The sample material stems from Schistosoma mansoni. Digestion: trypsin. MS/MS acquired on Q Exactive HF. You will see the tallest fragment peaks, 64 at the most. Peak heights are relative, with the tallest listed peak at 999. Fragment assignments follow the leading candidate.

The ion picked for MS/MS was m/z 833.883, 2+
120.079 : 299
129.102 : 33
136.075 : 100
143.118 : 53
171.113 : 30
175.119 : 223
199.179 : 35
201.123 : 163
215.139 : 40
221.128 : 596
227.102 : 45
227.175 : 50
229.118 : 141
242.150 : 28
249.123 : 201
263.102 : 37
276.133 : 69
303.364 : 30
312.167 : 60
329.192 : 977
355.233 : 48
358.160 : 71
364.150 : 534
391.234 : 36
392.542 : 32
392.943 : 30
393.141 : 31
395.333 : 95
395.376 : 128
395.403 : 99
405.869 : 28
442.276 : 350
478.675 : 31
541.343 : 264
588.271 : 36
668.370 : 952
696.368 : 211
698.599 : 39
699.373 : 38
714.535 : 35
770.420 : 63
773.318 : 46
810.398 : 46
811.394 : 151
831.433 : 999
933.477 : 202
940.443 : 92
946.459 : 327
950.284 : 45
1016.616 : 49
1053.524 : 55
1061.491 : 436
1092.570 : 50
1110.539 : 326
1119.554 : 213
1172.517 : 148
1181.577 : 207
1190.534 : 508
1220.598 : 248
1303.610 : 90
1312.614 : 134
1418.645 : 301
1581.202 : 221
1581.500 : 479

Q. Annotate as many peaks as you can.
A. 175.12 -> y(1) +R, 329.19 -> y(3) +PG, 442.28 -> y(4) +I, 668.37 -> y(6) +PE, 831.43 -> y(7) +Y, 946.46 -> y(8) +D, 1061.49 -> y(9) +D, 1190.53 -> y(10) +E, 1303.61 -> y(11) +L, 1418.65 -> y(12) +D, 249.12 -> b(2) +TF, 364.15 -> b(3) +D, 312.17 -> y(3)-NH3, 1172.52 -> y(10)-H2O, 221.13 -> a(2), 201.12 -> internal-DL-CO, 227.10 -> internal-PE, 229.12 -> internal-DL, 263.10 -> internal-FD, 358.16 -> internal-DLE, 120.08 -> Imm-F, 136.08 -> Imm-Y

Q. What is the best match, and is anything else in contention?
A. TFDLEDDYPEIPGR
Assignment confidence: 99%
Apparently also in the isolation window: LLQMAGIEDVYTSAR (2+), giving 227.18 -> b(2), 355.23 -> b(3), 696.37 -> y(6), 811.39 -> y(7), 1053.52 -> y(9), 1110.54 -> y(10), 1181.58 -> y(11), 1312.61 -> y(12)